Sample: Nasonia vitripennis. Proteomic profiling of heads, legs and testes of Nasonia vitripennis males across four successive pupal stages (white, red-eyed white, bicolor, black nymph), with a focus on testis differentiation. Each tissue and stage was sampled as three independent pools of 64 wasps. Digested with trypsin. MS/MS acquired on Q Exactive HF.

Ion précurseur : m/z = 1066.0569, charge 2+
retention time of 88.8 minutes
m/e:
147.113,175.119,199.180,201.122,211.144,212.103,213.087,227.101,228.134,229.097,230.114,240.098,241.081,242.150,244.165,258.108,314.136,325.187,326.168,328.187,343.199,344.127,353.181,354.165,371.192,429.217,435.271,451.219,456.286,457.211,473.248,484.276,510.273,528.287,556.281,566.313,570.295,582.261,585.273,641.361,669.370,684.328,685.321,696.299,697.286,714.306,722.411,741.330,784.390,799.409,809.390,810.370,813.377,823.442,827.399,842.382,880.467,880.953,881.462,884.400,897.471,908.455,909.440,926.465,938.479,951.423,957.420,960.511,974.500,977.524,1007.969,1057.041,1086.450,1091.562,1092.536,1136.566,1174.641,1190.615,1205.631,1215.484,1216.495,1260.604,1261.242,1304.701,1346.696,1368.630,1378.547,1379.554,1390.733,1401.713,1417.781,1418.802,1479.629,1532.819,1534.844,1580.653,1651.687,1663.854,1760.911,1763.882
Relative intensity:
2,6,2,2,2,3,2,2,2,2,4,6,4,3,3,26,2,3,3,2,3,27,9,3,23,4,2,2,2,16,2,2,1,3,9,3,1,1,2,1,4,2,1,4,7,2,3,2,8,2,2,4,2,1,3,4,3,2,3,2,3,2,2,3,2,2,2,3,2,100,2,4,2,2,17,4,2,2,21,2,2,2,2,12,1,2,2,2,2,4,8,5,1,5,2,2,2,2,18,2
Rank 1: QELPMDLVLDPGTGVMFIR
Posterior probability: 90%
Elemental formula: C95H155N23O28S2 | Calculated monoisotopic mass: 2130.0853 Da | Error: +6.5 ppm | Bond coverage: 15 of 18 | Taxon: Nasonia vitripennis
Assigned peaks: 977.52: y9; 344.13: internal-PMD; 258.11: b2; 371.19: b3; 1205.63: y11; 1760.91: y16; 1092.54: y10; 457.21: internal-LPMD; 1304.70: y12; 556.28: internal-PMDLV; 353.18: b3-H2O; 1417.78: y13; 697.29: b6-NH3; 240.10: b2-H2O; 175.12: y1; 1532.82: y14; 810.37: b7-NH3; 1136.57: b10-H2O; 696.30: b6-H2O; 230.11: a2; 1057.04: parent-H2O++; 241.08: b2-NH3; 343.20: a3; 926.47: b8; 827.40: b7; 354.17: b3-NH3; 326.17: internal-LDP; 881.46: y16++ 13C; 722.41: y6; 880.47: y8; 960.51: y9-NH3; 566.31: y4; 714.31: b6; 451.22: b4-NH3; 1663.85: y15; 809.39: b7-H2O; 909.44: b8-NH3; 213.09: internal-DP; 880.95: y16++; 211.14: internal-LP; 908.46: b8-H2O; 328.19: internal-DLV; 435.27: y3; 582.26: b5-NH3; 823.44: y7